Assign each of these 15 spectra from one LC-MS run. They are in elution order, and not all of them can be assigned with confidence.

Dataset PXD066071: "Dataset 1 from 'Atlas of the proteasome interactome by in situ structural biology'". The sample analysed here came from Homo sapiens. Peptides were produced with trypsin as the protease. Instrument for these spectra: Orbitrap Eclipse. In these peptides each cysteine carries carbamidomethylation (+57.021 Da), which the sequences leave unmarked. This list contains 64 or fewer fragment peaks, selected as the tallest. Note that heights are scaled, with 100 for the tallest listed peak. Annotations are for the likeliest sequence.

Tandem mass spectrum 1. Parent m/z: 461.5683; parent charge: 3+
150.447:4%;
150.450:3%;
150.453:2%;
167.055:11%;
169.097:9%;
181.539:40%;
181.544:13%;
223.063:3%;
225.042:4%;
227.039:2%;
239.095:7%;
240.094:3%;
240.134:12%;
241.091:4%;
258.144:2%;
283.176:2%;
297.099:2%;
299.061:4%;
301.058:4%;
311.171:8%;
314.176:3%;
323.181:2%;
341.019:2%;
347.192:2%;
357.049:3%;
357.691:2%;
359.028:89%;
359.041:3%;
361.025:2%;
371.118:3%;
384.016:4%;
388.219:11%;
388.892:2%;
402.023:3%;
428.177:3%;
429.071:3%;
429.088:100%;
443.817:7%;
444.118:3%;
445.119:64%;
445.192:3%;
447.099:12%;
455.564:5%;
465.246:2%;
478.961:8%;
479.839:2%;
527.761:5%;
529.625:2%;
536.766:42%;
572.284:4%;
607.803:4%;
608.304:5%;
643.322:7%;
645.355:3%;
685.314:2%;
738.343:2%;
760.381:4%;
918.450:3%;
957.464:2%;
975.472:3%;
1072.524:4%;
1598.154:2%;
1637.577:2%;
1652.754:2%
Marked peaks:
- y4, 388.219
- y6, 645.355
- y6++, 323.181
- y7, 760.381
- y9, 918.450
- y10, 975.472
- y11, 1072.524
- y11++, 536.766
- y12++, 572.284
- y13++, 607.803
- y14++, 643.322
- b2, 169.097
- b3, 240.134
- b4, 311.171
- b6, 465.246
- b9, 738.343
- y6-H2O++, 314.176
- y10-H2O, 957.464
- y11-H2O++, 527.761
- a4, 283.176
- precursor-H2O+++, 455.564
- internal PGGTD, 428.177
- y13++ M+1, 608.304
Candidate: PAAAPGGTDEKPSGK
Confidence in the match: 0.99
Mods: none; Error: -0.5 ppm; Protein match: 26S proteasome non-ATPase regulatory subunit 2 (PSMD2, Q13200); Protein positions: 17-31; Organism: Homo sapiens; Residues whose order the peaks leave open: G7-T8, E10-K11, P12-K15

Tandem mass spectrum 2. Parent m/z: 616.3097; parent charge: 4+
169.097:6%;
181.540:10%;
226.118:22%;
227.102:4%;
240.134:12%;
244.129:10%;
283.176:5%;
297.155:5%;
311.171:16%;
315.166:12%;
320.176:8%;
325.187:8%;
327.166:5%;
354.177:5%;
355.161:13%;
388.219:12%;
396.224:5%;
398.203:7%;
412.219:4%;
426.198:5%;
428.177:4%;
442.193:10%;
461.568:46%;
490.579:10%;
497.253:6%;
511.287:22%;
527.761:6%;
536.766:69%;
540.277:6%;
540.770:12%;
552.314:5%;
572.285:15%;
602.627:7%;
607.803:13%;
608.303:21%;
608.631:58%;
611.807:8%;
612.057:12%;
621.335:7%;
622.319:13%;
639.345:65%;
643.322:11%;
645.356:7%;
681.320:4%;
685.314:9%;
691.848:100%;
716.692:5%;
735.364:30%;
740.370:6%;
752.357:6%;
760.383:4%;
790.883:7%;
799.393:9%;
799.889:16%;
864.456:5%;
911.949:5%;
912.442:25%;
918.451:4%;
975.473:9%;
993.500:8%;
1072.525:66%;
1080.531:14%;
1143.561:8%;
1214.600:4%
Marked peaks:
- y4, 388.219
- y6, 645.356
- y7, 760.383
- y9, 918.451
- y10, 975.473
- y11, 1072.525
- y11++, 536.766
- y12, 1143.561
- y12++, 572.285
- y13, 1214.600
- y13++, 607.803
- y14++, 643.322
- y15++, 691.848
- y15+++, 461.568
- y16++, 735.364
- y16+++, 490.579
- y17++, 799.889
- y19++, 912.442
- y19+++, 608.631
- y22+++, 716.692
- y23+++, 740.370
- b2, 244.129
- b3, 315.166
- b4, 412.219
- b5, 511.287
- b6, 639.345
- b6++, 320.176
- b8, 864.456
- b9, 993.500
- b9++, 497.253
- b10, 1080.531
- b10++, 540.770
- y11-H2O++, 527.761
- y17-H2O++, 790.883
- b2-H2O, 226.118
- b2-NH3, 227.102
- b3-H2O, 297.155
- b6-H2O, 621.335
- b6-NH3, 622.319
- b6-H2O++, 311.171
- precursor-H2O++++, 611.807
- precursor-NH3++++, 612.057
- internal AP, 169.097
- internal PAA, 240.134
- internal PVQ, 325.187
- internal SPAA, 327.166
- internal QPQ, 354.177
- internal PQQ[Deamidated], 355.161
- internal APVQ, 396.224
- internal PGGTD, 428.177
- internal PQQ[Deamidated]S, 442.193
Candidate: DKAPVQPQQ[Deamidated]SPAAAPGGTDEKPSGK
Confidence in the match: 0.95
Mods: deamidation on Q9; Error: +0.5 ppm; Protein match: 26S proteasome non-ATPase regulatory subunit 2 (PSMD2, Q13200); Protein positions: 7-31; Organism: Homo sapiens; Residues whose order the peaks leave open: D1-K2, P7-Q8, G17-T18, E20-K21, P22-K25

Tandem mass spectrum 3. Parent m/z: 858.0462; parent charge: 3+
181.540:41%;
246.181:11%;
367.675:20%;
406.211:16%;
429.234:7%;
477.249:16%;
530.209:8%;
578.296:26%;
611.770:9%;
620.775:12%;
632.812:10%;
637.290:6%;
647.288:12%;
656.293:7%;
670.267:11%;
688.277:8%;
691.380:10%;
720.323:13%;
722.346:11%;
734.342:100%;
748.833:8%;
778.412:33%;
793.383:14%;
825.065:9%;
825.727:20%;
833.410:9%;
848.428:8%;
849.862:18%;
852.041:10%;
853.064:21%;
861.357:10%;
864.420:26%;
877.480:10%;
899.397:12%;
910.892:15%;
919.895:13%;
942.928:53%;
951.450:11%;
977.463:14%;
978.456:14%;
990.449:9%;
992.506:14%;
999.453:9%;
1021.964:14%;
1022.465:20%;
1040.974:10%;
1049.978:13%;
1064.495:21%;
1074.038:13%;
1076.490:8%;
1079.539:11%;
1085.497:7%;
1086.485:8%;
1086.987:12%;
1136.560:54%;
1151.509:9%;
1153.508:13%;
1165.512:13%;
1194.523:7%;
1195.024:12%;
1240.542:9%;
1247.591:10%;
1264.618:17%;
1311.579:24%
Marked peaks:
- y7, 637.290
- y8, 734.342
- y8++, 367.675
- y9, 833.410
- y11, 977.463
- y12, 1064.495
- y20++, 942.928
- y21++, 978.456
- y22++, 1021.964
- y23++, 1086.485
- y25++, 1194.523
- b5, 530.209
- b7, 688.277
- b7-H2O, 670.267
- b12-H2O, 1153.508
- precursor-H2O+++, 852.041
- y22++ M+1, 1022.465
- y23++ M+1, 1086.987
- y25++ M+1, 1195.024
Candidate: SPSEESAPTTSPESVSGSVPSSGSSGR plus a sodium ion in place of a proton (+21.982 Da), site not determined
Confidence in the match: 0.40

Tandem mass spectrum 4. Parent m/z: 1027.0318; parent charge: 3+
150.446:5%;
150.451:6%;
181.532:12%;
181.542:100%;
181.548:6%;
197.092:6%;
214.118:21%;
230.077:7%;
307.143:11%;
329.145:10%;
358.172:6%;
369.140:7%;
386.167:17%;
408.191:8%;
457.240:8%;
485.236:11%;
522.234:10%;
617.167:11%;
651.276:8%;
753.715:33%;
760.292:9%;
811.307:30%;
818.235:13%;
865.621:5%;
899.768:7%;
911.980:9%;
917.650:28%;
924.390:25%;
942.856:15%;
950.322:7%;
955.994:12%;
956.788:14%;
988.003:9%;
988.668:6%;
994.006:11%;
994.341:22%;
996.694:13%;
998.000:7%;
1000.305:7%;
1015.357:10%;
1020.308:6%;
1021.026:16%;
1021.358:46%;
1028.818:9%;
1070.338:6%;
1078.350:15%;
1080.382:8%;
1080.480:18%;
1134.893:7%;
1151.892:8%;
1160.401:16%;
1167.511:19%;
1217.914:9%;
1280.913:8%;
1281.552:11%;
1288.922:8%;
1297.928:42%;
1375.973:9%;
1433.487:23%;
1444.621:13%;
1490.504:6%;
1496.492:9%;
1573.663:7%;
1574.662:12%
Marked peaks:
- y2, 307.143
- y3, 408.191
- y4, 522.234
- y5, 651.276
- y6, 811.307
- y7, 924.390
- y9, 1080.480
- y10, 1167.511
- y11, 1281.552
- y12, 1444.621
- y13, 1573.663
- y16++, 942.856
- y18++, 1080.382
- y19++, 1160.401
- y20++, 1217.914
- y21++, 1297.928
- y23++, 1375.973
- y23+++, 917.650
- y24++, 1433.487
- y24+++, 955.994
- y25++, 1490.504
- y25+++, 994.006
- b2, 214.118
- b3, 329.145
- b4, 386.167
- b5, 485.236
- b7, 760.292
- y19-NH3++, 1151.892
- y21-H2O++, 1288.922
- b2-NH3, 197.092
- b4-NH3, 369.140
- a4, 358.172
- a5, 457.240
- precursor-H2O+++, 1021.026
- precursor-NH3+++, 1021.358
- internal ND, 230.077
- y25+++ M+1, 994.341
- y13 M+1, 1574.662
Candidate: VNDGVCDCCDGTDEYNSGVICENTCK with a calcium ion in place of two protons (+37.947 Da); the site is not settled
Confidence in the match: 0.90
Protein match: Glucosidase 2 subunit beta (PRKCSH, P14314); Protein positions: 92-117; Organism: Homo sapiens

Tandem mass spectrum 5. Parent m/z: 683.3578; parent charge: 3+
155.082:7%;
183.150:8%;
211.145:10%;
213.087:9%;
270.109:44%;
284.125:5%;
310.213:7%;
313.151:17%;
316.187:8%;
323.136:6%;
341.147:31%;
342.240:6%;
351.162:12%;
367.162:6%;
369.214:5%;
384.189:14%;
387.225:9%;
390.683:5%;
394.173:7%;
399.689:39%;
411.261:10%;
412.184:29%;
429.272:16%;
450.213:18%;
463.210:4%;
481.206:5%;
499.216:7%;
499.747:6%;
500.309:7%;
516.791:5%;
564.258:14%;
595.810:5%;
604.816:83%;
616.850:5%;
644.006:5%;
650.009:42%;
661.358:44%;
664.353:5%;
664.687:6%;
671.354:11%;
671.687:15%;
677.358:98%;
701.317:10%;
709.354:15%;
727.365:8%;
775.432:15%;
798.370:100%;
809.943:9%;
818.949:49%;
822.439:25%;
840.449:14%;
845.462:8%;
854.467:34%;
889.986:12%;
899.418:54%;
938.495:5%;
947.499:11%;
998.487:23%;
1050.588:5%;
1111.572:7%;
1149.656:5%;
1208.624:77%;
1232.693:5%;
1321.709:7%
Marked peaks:
- y9, 899.418
- y9++, 450.213
- y10, 998.487
- y10++, 499.747
- y11, 1111.572
- y12, 1208.624
- y12++, 604.816
- y12-H2O++, 595.810
- precursor-H2O+++, 677.358
- internal PLV, 310.213
- internal LVSS, 387.225
Candidate: VQRDIPMPLVSSGVEHGNL
Confidence in the match: 0.60

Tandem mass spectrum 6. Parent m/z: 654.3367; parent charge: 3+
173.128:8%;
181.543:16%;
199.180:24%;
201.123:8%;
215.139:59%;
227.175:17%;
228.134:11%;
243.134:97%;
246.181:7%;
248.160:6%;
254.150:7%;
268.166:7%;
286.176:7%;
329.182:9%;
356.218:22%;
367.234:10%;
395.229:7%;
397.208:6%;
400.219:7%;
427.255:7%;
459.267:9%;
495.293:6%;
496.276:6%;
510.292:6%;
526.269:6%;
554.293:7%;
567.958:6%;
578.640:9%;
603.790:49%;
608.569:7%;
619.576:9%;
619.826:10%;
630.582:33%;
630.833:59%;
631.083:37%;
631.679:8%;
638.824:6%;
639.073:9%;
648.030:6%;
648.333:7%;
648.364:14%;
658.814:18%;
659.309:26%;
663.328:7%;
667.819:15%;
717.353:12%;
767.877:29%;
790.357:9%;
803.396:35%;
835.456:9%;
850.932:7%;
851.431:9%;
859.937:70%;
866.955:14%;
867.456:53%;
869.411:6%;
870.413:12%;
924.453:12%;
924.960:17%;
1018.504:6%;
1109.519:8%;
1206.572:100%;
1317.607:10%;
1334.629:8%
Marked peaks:
- y2, 248.160
- y3, 395.229
- y4, 526.269
- y5, 663.328
- y9, 1109.519
- y10, 1206.572
- y10++, 603.790
- y11, 1334.629
- y11++, 667.819
- y12++, 717.353
- y13++, 767.877
- y14++, 803.396
- y15++, 859.937
- b2, 243.134
- b3, 356.218
- b4, 427.255
- y11-NH3, 1317.607
- y11-H2O++, 658.814
- y11-NH3++, 659.309
- y15-H2O++, 850.932
- y15-NH3++, 851.431
- b5-H2O, 510.292
- b8-NH3, 835.456
- a2, 215.139
- precursor-H2O+++, 648.333
- internal TV-CO, 173.128
- internal TV, 201.123
- internal VQ, 228.134
- internal LAT-H2O, 268.166
- internal LAT, 286.176
- internal TVQ, 329.182
- internal ATVQ, 400.219
Candidate: IELATVQPGQNFHMFTK
Confidence in the match: 0.99
Mods: none; Error: +0.3 ppm; Protein match: Proteasome subunit alpha type-5 (PSMA5, P28066); Protein positions: 215-231; Organism: Homo sapiens; Residues whose order the peaks leave open: I1-E2, G9-F12, T16-K17

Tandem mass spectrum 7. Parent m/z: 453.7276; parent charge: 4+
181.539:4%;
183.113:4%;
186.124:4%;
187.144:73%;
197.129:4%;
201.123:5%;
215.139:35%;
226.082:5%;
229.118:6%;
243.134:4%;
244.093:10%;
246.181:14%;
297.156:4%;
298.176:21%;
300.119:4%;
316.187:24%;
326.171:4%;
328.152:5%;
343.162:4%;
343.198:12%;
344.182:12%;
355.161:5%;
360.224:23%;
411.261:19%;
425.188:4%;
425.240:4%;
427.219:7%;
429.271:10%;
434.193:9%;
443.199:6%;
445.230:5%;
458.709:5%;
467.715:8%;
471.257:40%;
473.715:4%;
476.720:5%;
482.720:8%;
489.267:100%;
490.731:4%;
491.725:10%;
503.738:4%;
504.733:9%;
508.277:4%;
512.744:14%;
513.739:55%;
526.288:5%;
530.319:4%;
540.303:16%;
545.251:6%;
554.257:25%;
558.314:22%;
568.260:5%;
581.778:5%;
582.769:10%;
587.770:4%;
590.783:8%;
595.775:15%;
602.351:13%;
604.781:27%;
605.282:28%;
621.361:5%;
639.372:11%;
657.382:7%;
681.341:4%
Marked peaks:
- y2, 246.181
- y3, 360.224
- y4, 489.267
- y5, 602.351
- b2, 215.139
- b3, 316.187
- b4, 429.271
- b5, 558.314
- b6, 657.382
- y3-NH3, 343.198
- y4-H2O, 471.257
- b2-H2O, 197.129
- b3-H2O, 298.176
- b4-H2O, 411.261
- b5-H2O, 540.303
- b6-H2O, 639.372
- a2, 187.144
- a5, 530.319
- internal EV-CO, 201.123
- internal EN-H2O, 226.082
- internal EV, 229.118
- internal LE, 243.134
- internal EN, 244.093
- internal PSD, 300.119
- internal TLE-H2O, 326.171
- internal ENV, 343.162
- internal TLE, 344.182
Candidate: TITLEVEPSDTIENVK, carrying an aluminium ion in place of three protons (+23.958 Da) at an undetermined site
Confidence in the match: 0.90

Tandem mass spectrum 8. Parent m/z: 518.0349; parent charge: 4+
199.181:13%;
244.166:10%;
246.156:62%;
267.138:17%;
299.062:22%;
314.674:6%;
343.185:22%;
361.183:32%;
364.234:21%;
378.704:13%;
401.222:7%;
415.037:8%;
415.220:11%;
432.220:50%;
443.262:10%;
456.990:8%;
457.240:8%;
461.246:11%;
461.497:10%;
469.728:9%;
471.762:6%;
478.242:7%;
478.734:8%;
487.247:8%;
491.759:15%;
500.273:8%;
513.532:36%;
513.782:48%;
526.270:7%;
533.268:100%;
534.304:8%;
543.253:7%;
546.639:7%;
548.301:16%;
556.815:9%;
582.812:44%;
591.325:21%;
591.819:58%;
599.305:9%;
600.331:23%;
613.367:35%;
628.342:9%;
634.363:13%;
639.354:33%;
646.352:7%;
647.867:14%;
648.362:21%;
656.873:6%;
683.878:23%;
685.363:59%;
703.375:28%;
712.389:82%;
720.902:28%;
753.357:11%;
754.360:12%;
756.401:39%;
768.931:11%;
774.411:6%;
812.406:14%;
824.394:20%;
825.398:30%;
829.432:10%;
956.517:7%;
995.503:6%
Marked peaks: no ion series assigned
Candidate: no reliable match

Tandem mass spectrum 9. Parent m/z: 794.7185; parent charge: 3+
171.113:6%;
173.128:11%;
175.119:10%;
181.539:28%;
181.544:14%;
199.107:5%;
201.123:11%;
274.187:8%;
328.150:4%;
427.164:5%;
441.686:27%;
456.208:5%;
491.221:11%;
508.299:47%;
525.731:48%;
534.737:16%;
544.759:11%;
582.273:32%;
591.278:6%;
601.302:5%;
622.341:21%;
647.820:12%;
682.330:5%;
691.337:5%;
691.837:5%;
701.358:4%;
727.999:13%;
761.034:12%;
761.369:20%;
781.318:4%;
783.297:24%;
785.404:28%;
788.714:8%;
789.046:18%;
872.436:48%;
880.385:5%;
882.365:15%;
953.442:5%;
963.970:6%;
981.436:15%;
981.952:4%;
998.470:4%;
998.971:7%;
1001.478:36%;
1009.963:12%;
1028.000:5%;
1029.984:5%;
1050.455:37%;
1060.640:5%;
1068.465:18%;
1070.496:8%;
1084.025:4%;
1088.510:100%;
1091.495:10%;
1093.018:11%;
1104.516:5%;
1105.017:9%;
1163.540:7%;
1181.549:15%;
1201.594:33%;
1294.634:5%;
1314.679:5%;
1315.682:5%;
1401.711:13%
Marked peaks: no ion series assigned
Candidate: unknown

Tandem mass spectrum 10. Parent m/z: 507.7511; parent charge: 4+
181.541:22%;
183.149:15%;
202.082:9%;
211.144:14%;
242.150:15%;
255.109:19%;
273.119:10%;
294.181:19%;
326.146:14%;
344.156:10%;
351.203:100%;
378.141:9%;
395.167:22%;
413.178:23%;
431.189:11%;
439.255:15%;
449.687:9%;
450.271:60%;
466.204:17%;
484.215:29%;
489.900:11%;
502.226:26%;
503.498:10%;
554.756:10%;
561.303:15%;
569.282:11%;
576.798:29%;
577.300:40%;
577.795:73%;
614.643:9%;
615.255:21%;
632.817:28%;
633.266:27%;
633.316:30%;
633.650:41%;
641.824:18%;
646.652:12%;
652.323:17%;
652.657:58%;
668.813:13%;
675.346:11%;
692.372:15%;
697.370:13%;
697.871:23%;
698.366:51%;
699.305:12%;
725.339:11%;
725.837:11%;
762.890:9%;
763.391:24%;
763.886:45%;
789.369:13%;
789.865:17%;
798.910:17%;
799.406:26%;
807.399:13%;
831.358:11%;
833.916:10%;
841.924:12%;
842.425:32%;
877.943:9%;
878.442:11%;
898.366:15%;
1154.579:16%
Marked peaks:
- y2, 294.181
- y3, 351.203
- y4, 450.271
- y6, 692.372
- y7, 831.358
- y10, 1154.579
- y10++, 577.795
- y11++, 641.824
- y12++, 698.366
- y13++, 763.886
- y14++, 799.406
- y16++, 878.442
- b4, 273.119
- b5, 344.156
- b6, 431.189
- b7, 502.226
- b8, 633.266
- y5-NH3, 561.303
- y6-NH3, 675.346
- y10-NH3++, 569.282
- y11-H2O++, 632.817
- y15-H2O++, 833.916
- b4-H2O, 255.109
- b5-H2O, 326.146
- b6-H2O, 413.178
- b7-H2O, 484.215
- b8-H2O, 615.255
- precursor-NH3++++, 503.498
- internal PL-CO, 183.149
- internal GGS, 202.082
- internal PL, 211.144
- internal LQ, 242.150
- y11-H2O++ M+1, 633.316
Candidate: AGGSASAMLQPLLDNQVGFK, carrying an aluminium ion in place of three protons (+23.958 Da) at an undetermined site
Confidence in the match: 0.90
Protein match: Proteasome subunit beta type-1 (PSMB1, P20618); Protein positions: 165-184; Organism: Homo sapiens

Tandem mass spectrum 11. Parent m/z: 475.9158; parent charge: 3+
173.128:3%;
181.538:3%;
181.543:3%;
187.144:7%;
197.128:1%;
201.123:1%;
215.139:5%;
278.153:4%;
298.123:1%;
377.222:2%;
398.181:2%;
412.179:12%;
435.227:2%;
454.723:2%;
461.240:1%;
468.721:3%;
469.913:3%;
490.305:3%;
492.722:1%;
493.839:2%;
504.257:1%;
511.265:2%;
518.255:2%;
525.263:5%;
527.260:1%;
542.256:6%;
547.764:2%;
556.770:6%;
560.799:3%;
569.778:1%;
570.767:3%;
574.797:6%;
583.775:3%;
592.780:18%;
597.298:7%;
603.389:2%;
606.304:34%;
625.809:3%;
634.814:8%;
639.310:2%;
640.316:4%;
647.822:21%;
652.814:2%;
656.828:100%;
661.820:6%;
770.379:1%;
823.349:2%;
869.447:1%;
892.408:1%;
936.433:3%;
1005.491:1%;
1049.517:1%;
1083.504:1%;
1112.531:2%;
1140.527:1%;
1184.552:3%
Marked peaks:
- y2, 278.153
- y3, 377.222
- y4, 490.305
- y5, 603.389
- y6, 770.379
- y7, 869.447
- y7++, 435.227
- y9, 1112.531
- y9++, 556.770
- y10++, 606.304
- y11++, 656.828
- b2, 215.139
- b7, 823.349
- b8, 936.433
- b9, 1049.517
- y9-H2O++, 547.764
- y10-H2O++, 597.298
- y11-H2O++, 647.822
- b2-H2O, 197.128
- a2, 187.144
- precursor-H2O+++, 469.913
- internal TV-CO, 173.128
- internal TV, 201.123
Candidate: ITVNEVELLVMK and a calcium ion in place of two protons (+37.947 Da), position not fixed by the fragments
Confidence in the match: 0.90
Protein match: 26S proteasome non-ATPase regulatory subunit 13 (PSMD13, Q9UNM6); Protein positions: 302-313; Organism: Homo sapiens

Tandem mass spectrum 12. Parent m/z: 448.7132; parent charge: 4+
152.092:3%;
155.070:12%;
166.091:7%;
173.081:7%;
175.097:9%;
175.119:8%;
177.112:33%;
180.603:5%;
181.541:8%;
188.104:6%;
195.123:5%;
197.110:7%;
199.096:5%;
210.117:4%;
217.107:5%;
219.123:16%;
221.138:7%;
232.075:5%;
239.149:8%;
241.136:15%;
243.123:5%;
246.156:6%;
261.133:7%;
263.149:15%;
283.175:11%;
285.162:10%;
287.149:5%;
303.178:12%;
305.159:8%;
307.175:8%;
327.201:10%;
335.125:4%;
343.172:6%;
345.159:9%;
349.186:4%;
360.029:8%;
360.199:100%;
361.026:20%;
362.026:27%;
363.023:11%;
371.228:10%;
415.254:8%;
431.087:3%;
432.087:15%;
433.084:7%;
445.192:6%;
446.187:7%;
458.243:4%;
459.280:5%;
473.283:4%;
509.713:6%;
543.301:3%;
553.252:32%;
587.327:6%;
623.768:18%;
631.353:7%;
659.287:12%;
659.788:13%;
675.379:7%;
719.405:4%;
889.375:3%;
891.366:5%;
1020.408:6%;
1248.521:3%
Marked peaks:
- y1, 175.119
- y2, 246.156
- y3, 303.178
- y3++, 152.092
- y4, 360.199
- y4++, 180.603
- y5, 473.283
- b2, 232.075
- b3, 345.159
- b4, 458.243
- b7, 891.366
- b8, 1020.408
- b10, 1248.521
- y4-NH3, 343.172
- y12-NH3++, 659.287
- y12-NH3++ M+1, 659.788
Candidate: ACLIFFDEIDAIGGAR with an aluminium ion in place of three protons (+23.958 Da) (unlocalised)
Confidence in the match: 0.90
Protein match: 26S proteasome regulatory subunit 7 (PSMC2, P35998); Protein positions: 269-284; Organism: Homo sapiens

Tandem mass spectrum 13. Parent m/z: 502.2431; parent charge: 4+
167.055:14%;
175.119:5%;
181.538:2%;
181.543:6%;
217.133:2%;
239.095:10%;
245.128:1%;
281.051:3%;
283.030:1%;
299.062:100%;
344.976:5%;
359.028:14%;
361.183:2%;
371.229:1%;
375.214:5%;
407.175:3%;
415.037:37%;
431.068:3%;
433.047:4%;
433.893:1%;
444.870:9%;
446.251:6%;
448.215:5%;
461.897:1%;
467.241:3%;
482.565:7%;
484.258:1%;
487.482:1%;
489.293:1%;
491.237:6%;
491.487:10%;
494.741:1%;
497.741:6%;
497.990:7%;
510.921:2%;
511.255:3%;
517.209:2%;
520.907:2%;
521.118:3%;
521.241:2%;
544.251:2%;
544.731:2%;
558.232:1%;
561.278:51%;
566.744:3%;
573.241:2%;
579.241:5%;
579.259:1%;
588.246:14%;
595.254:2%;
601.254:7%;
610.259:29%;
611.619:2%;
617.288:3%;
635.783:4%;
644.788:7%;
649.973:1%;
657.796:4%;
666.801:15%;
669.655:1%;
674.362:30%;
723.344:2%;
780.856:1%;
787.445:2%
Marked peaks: no ion series assigned
Candidate: none found

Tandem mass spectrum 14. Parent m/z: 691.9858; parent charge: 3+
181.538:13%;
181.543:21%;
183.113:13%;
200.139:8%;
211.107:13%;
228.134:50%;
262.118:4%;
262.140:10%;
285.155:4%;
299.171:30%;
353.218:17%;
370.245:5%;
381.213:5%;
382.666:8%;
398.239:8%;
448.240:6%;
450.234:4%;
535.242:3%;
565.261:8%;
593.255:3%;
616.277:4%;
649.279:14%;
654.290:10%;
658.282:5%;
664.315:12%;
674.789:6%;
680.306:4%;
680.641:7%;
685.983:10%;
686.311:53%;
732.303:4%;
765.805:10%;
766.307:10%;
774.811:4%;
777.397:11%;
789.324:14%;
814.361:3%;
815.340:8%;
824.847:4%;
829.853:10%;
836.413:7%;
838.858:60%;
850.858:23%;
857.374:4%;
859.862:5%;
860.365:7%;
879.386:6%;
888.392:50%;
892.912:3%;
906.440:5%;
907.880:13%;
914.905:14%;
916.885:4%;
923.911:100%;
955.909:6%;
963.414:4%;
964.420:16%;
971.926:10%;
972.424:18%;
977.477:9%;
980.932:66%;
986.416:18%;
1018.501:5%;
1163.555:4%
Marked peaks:
- y2, 262.140
- y4, 448.240
- y6, 664.315
- y7, 777.397
- y8, 906.440
- y9, 977.477
- y10, 1163.555
- y12++, 732.303
- y13++, 789.324
- y14++, 838.858
- y15++, 888.392
- y16++, 923.911
- y16+++, 616.277
- y17++, 980.932
- y17+++, 654.290
- b2, 228.134
- b3, 299.171
- b4, 398.239
- y14-H2O++, 829.853
- y15-H2O++, 879.386
- y16-H2O++, 914.905
- y17-H2O++, 971.926
- y17-NH3++, 972.424
- b2-NH3, 211.107
- b4-NH3, 381.213
- a2, 200.139
- a4, 370.245
- precursor-H2O+++, 685.983
- precursor-NH3+++, 686.311
- internal NAV, 285.155
Candidate: LNAVVNDFWAEISESVDK with a calcium ion in place of two protons (+37.947 Da); the site is not settled
Confidence in the match: 0.90
Protein match: 26S proteasome non-ATPase regulatory subunit 1 (PSMD1, Q99460); Protein positions: 27-44; Organism: Homo sapiens

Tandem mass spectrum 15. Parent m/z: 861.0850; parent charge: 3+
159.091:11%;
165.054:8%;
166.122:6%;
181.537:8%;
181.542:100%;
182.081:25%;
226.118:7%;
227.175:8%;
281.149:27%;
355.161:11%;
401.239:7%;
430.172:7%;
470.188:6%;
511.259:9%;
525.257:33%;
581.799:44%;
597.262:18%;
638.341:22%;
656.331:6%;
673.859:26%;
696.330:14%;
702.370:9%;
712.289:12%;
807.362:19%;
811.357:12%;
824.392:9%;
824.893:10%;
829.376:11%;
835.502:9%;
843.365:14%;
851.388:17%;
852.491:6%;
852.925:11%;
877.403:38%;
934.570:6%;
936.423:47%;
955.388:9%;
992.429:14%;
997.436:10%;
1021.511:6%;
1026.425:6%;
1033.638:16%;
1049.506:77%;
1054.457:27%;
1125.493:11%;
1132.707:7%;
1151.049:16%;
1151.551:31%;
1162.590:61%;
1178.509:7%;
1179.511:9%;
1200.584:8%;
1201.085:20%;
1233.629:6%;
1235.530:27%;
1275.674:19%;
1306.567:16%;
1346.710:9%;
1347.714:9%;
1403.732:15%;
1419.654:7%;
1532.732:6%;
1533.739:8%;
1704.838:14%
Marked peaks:
- y1, 182.081
- y2, 281.149
- y8, 877.403
- y9, 992.429
- y10, 1178.509
- y11, 1235.530
- y12, 1306.567
- y13, 1419.654
- y14, 1532.732
- b8, 936.423
- b9, 1049.506
- b9++, 525.257
- b10, 1162.590
- b10++, 581.799
- b11, 1275.674
- b11++, 638.341
- b12, 1346.710
- b12++, 673.859
- b13, 1403.732
- b13++, 702.370
- b15, 1704.838
- b15++, 852.925
- b21++, 1151.049
- b22++, 1200.584
- y22-NH3++, 1201.085
- a9, 1021.511
- internal PQ, 226.118
- internal II, 227.175
- internal PQE, 355.161
- internal AGWD, 430.172
- internal DPQE, 470.188
- internal PQEGGQ, 597.262
- imm. W, 159.091
- b21++ M+1, 1151.551
- y10 M+1, 1179.511
- b12 M+1, 1347.714
- y14 M+1, 1533.739
Candidate: YREDLMAGIIIAGWDPQEGGQVY
Confidence in the match: 0.90
Mods: none; Error: +0.5 ppm; Protein match: Proteasome subunit beta type-6 (PSMB6, P28072); Protein positions: 124-146; Organism: Homo sapiens; Residues whose order the peaks leave open: Y1-G8, P16-Q21